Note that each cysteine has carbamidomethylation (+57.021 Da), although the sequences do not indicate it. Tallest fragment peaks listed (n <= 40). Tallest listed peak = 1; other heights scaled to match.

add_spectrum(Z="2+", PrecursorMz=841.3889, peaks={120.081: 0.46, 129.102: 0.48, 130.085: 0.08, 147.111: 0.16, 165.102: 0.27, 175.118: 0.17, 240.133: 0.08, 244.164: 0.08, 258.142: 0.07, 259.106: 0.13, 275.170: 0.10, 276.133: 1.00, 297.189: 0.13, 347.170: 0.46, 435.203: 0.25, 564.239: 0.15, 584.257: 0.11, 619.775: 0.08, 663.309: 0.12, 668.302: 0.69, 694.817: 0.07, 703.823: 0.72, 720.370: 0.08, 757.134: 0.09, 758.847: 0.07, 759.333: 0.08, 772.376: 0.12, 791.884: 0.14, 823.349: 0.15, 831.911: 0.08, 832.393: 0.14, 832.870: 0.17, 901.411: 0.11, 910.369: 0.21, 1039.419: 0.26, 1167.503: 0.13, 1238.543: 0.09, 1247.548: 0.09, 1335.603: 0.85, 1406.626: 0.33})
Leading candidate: FQAPAKESCVECQK
Match confidence: high
Alternative assignments: none
PTMs: only the fixed ones | Formula: C70H112N20O24S2 | Theoretical neutral mass: 1680.7600 Da | Intensity explained: 88% | Source protein: LIM domain and actin-binding protein 1 (Lima1, Q9ERG0) | Residues the ladder does not order: F1-Q2
Ion assignments: 120.08: immonium F, 129.10: y1-H2O, 130.09: y1-NH3, 147.11: y1, 240.13: APA internal, 258.14: y2-NH3, 259.11: b2-NH3, 275.17: y2, 276.13: b2, 297.19: PAK internal, 347.17: b3, 435.20: y3, 564.24: y4, 584.26: y9++, 619.78: y10++, 663.31: y5, 668.30: y11++, 694.82: y12-H2O++, 703.82: y12++, 758.85: y13-H2O++, 759.33: b13-H2O++, 823.35: y6, 832.39: parent-H2O++, 832.87: parent-NH3++, 910.37: y7, 1039.42: y8, 1167.50: y9, 1238.54: y10, 1247.55: b11, 1335.60: y11, 1406.63: y12

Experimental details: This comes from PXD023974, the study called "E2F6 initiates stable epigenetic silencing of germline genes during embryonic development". The biological material was derived from Mus musculus. Sample conditions: strain: E14TG2a embryonic stem cells; material: nuclear extract; genotype: 3xHA-E2F6 expressing; treatment: anti-HA immunoprecipitation. Acquisition was done on Q Exactive Plus.